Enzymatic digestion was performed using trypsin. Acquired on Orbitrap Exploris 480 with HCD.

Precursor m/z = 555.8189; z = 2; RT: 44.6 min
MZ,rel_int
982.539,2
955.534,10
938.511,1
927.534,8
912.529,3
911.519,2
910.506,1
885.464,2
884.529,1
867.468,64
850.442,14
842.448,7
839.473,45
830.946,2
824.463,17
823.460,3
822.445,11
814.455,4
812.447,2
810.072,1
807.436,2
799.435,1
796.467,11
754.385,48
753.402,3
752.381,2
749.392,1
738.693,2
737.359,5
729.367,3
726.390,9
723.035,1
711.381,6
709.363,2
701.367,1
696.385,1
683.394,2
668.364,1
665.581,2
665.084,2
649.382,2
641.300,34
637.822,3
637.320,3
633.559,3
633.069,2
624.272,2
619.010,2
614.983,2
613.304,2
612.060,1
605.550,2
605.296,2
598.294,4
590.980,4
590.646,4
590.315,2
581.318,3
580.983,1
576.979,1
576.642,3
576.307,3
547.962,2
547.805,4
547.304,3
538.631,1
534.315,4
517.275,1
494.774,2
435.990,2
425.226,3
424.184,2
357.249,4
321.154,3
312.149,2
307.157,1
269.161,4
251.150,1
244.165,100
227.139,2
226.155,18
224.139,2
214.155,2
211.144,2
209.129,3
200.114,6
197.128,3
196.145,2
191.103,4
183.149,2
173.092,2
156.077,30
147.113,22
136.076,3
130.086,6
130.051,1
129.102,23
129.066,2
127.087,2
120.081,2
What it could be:
1) [Carbamyl]-RPQSEIIPK (80%)
Neutral mass: 1109.623 Da
Peak assignments: 129.102 y1-H2O, 130.086 y1-NH3, 147.113 y1, 183.149 int. IP-CO, 200.114 b1, 211.144 int. IP, 226.155 y2-H2O, 227.139 y2-NH3, 244.165 y2, 312.149 b5-H2O++, 321.154 b5++, 357.249 y3, 425.226 b3, 547.304 precursor-NH3++, 547.805 precursor-NH3++ isotope, 613.304 a5, 624.272 b5-NH3, 641.300 b5, 668.364 int. PQSEII, 726.390 a6, 737.359 b6-NH3, 754.385 b6, 839.473 a7, 850.442 b7-NH3, 867.468 b7, 911.519 y8